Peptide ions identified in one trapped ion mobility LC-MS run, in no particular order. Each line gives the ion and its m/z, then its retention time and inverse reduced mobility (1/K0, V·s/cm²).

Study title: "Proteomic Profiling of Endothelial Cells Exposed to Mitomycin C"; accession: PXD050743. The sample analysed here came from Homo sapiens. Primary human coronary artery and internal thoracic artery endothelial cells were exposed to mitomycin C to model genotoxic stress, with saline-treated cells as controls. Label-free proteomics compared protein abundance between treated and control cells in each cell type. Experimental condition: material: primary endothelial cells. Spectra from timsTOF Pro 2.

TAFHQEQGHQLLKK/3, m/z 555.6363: 8.9 min, 1/K0 0.832
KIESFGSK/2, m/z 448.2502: 8.3 min, 1/K0 0.770
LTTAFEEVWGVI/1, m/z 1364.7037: 62.6 min, 1/K0 1.540
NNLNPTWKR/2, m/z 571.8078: 12.1 min, 1/K0 0.885
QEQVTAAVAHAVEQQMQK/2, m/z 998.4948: 36.8 min, 1/K0 1.206
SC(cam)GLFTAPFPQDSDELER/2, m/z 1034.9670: 47.7 min, 1/K0 1.149
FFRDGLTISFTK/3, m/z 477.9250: 40.7 min, 1/K0 0.759
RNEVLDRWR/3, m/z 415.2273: 14.8 min, 1/K0 0.719
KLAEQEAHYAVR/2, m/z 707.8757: 9.4 min, 1/K0 0.989
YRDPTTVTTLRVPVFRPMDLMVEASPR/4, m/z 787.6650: 54.4 min, 1/K0 0.963
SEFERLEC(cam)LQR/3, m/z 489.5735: 23.4 min, 1/K0 0.721
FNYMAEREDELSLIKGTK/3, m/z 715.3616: 33.4 min, 1/K0 0.951
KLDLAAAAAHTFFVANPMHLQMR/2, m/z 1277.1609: 55.1 min, 1/K0 1.479
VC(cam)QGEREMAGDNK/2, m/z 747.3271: 6.4 min, 1/K0 0.969
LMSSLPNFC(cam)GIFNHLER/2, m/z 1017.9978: 57.2 min, 1/K0 1.139
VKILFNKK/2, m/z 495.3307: 12.3 min, 1/K0 0.816
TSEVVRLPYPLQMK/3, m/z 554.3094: 43.1 min, 1/K0 0.810
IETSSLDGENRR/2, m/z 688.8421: 9.3 min, 1/K0 0.922
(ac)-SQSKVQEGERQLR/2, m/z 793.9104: 16.7 min, 1/K0 1.016
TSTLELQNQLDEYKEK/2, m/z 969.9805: 27.5 min, 1/K0 1.157
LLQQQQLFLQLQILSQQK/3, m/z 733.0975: 59.3 min, 1/K0 0.943
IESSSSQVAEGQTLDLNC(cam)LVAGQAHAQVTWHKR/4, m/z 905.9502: 38.5 min, 1/K0 1.025
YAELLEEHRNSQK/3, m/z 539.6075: 12.0 min, 1/K0 0.797
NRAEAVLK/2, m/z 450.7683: 7.9 min, 1/K0 0.800
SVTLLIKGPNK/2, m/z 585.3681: 23.3 min, 1/K0 0.907
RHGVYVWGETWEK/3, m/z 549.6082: 25.6 min, 1/K0 0.775
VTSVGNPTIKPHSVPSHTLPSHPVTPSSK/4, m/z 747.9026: 17.6 min, 1/K0 1.007
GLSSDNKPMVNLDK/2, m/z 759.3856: 18.1 min, 1/K0 0.998
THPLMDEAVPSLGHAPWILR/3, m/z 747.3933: 50.9 min, 1/K0 1.002
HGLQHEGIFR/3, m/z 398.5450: 12.6 min, 1/K0 0.750
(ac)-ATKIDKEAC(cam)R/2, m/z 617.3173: 8.5 min, 1/K0 0.929
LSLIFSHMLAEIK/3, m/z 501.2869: 58.1 min, 1/K0 0.773
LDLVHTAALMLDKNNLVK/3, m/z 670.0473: 55.9 min, 1/K0 0.946
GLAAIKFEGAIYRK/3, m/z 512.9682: 29.5 min, 1/K0 0.817
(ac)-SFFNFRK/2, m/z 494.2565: 39.6 min, 1/K0 0.812
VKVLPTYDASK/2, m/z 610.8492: 16.9 min, 1/K0 0.917
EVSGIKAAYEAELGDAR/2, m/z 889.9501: 26.7 min, 1/K0 1.119
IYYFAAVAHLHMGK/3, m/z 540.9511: 40.2 min, 1/K0 0.806
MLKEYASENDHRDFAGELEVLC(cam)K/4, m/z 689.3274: 33.9 min, 1/K0 0.884
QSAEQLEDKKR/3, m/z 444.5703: 6.0 min, 1/K0 0.741
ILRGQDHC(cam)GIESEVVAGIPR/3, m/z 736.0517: 30.1 min, 1/K0 0.909
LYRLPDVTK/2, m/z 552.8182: 23.2 min, 1/K0 0.885
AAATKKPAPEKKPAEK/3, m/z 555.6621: 2.6 min, 1/K0 0.837
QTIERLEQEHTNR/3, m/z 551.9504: 9.4 min, 1/K0 0.808
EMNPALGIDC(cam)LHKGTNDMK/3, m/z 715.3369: 26.6 min, 1/K0 0.882
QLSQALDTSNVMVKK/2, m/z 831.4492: 23.1 min, 1/K0 1.105
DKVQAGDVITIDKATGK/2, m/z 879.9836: 19.5 min, 1/K0 1.077
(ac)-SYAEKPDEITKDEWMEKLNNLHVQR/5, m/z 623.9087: 40.4 min, 1/K0 0.909
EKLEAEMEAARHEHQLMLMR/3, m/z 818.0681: 28.4 min, 1/K0 1.025
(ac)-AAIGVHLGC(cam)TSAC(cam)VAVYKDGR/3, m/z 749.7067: 37.6 min, 1/K0 0.995
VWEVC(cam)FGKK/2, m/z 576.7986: 25.7 min, 1/K0 0.894
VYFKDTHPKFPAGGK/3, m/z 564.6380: 15.9 min, 1/K0 0.832
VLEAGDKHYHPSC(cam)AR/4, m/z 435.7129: 7.5 min, 1/K0 0.760
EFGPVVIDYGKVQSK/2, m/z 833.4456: 33.5 min, 1/K0 1.129
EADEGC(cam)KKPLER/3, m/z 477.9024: 6.4 min, 1/K0 0.770
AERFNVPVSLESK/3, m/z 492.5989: 29.0 min, 1/K0 0.735
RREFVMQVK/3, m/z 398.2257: 12.6 min, 1/K0 0.729
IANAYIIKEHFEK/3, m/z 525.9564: 22.7 min, 1/K0 0.783